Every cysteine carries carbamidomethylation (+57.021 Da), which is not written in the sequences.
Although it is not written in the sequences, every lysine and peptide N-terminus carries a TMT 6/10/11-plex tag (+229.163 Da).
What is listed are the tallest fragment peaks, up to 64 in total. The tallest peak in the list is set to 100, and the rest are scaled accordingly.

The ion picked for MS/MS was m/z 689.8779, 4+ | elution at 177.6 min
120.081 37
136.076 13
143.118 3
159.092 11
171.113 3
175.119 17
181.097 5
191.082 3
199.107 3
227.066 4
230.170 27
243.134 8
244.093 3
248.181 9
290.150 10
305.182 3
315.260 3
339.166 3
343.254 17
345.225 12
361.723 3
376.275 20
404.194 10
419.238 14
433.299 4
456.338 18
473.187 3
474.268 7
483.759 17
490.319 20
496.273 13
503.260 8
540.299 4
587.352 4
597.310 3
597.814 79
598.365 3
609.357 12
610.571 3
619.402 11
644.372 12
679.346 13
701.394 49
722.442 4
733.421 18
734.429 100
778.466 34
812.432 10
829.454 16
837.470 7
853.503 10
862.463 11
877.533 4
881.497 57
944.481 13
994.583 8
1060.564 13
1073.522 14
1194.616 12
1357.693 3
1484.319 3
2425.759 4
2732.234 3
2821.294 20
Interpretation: EHLIDELDYILLPTEGWNK - 0.99
PTMs: only the fixed ones; Chemical formula: C122[13C]8H200N26[15N]2O37; Calculated mass: 2755.4838 Da; Cleavages seen: 13 of 18; Protein match: Ubiquitin carboxyl-terminal hydrolase 15 (USP15, Q9Y4E8); Protein positions: 81-99
Peak assignments:
120.081 37 n/a
136.076 13 immonium Y
143.118 3 n/a
159.092 11 immonium W
171.113 3 n/a
175.119 17 n/a
181.097 5 n/a
191.082 3 n/a
199.107 3 n/a
227.066 4 n/a
230.170 27 cleaved tag
243.134 8 n/a
244.093 3 n/a
248.181 9 n/a
290.150 10 n/a
305.182 3 b3^2+
315.260 3 n/a
339.166 3 n/a
343.254 17 n/a
345.225 12 n/a
361.723 3 b4^2+
376.275 20 y1
404.194 10 n/a
419.238 14 b5^2+
433.299 4 n/a
456.338 18 n/a
473.187 3 int. DELD
474.268 7 n/a
483.759 17 b6^2+
490.319 20 y2
496.273 13 b2
503.260 8 n/a
540.299 4 b7^2+
587.352 4 n/a
597.310 3 n/a
597.814 79 b8^2+
598.365 3 n/a
609.357 12 b3
610.571 3 n/a
619.402 11 n/a
644.372 12 n/a
679.346 13 b9^2+
701.394 49 n/a
722.442 4 b4
733.421 18 y4
734.429 100 n/a
778.466 34 n/a
812.432 10 n/a
829.454 16 n/a
837.470 7 b5
853.503 10 n/a
862.463 11 y5
877.533 4 n/a
881.497 57 n/a
944.481 13 n/a
994.583 8 n/a
1060.564 13 y7
1073.522 14 n/a
1194.616 12 b8
1357.693 3 b9
1484.319 3 n/a
2425.759 4 n/a
2732.234 3 n/a
2821.294 20 n/a
Looks chimeric with: LIYDFIEDQGGLEAVR (3+), giving y1 175.12, y3 345.23, b2 456.34, y4 474.27, y5 587.35, b3 619.40, y6 644.37, y7 701.39, b4 734.43, y8 829.45, b5 881.50, y9 944.48, b6 994.58, y10 1073.52

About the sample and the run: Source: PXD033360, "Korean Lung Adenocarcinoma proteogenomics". The specimen is from Homo sapiens. Recorded for this sample: material: lung tissue; clinical group: never-smoker lung adenocarcinoma without EGFR or ALK alteration; extract: tryptic peptides, high-pH reversed-phase fraction, global proteome; fraction: 16. The sample was digested using trypsin. Fragmentation by HCD; spectra measured on Q Exactive.